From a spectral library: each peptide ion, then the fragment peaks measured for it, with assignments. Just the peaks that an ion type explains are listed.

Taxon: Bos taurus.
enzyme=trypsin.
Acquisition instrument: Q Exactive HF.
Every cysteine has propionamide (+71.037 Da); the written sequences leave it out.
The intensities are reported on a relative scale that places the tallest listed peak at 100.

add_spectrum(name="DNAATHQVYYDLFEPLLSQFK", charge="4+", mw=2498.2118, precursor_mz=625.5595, peak_list={173.128: (11.7, "LS-28 internal"), 183.112: (8.3, "LS-18 internal"), 183.149: (38.3, "PL-28 internal"), 201.124: (20.6, "LS internal"), 202.082: (15.3, "a2"), 211.144: (19.9, "PL internal"), 213.050: (7.6, "b2-17"), 228.134: (7.5, "QV internal"), 229.118: (10.1, "DL internal"), 230.077: (19.1, "b2"), 249.124: (10.8, "FE-28 internal"), 251.101: (10.3, "YD-28 internal"), 277.118: (21.3, "FE internal"), 279.097: (22.3, "YD internal"), 294.180: (21.1, "y2"), 301.113: (11.0, "b3"), 327.132: (8.8, "YY internal"), 405.209: (8.8, "y3-17"), 416.749: (57.3, "y7(2+)"), 442.159: (27.7, "YYD internal"), 509.271: (49.5, "y4"), 539.321: (8.5, "PLLSQ internal"), 622.354: (57.5, "y5"), 639.769: (12.0, "b11(2+)"), 735.441: (25.4, "y6"), 738.317: (18.9, "b7"), 832.492: (100.0, "y7"), 837.379: (44.7, "b8"), 943.526: (14.0, "y8-18"), 961.540: (11.1, "y8"), 1000.446: (26.4, "b9"), 1163.509: (8.9, "b10"), 1261.520: (11.2, "b11-17"), 1278.535: (46.6, "b11"), 1391.616: (9.9, "b12"), 1392.631: (11.4, "b12+i")})
P(correct): 99%